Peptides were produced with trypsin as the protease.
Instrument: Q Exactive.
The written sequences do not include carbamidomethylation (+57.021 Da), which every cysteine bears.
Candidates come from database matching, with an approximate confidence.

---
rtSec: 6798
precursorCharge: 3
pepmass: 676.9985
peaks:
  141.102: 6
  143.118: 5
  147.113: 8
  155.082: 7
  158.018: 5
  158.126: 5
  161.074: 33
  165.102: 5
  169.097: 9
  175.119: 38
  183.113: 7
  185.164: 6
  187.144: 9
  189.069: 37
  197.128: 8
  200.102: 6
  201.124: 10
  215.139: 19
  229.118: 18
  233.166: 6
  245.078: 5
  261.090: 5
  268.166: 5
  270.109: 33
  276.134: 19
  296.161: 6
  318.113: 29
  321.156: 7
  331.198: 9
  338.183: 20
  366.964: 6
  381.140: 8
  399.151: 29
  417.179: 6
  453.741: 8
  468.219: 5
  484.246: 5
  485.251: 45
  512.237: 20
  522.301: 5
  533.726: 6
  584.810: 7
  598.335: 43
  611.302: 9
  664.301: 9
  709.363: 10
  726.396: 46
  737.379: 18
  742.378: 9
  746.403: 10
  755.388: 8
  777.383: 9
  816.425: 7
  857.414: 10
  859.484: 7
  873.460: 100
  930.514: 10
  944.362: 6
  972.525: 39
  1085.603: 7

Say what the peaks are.
y1 +R (175.12), y2 +Y (338.18), y3 +F (485.25), y4 +I (598.34), y5 +Q (726.40), y6 +F (873.46), y7 +V (972.53), y8 +L (1085.60), y12^2 (742.38), b2 +GM (189.07), b3 +E (318.11), b4 +V (417.18), b9 (944.36), y2-NH3 (321.16), y3-NH3 (468.22), y5-NH3 (709.36), a2 (161.07), int. PG (155.08), int. EV-CO (201.12), int. EV (229.12), int. DE (245.08), int. ME (261.09), int. PGD (270.11), int. FQ (276.13), int. EPGD (399.15), int. PGDEL (512.24), int. PGDELV (611.30)

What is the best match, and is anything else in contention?
GMEVEPGDELVFQIFYR 0.99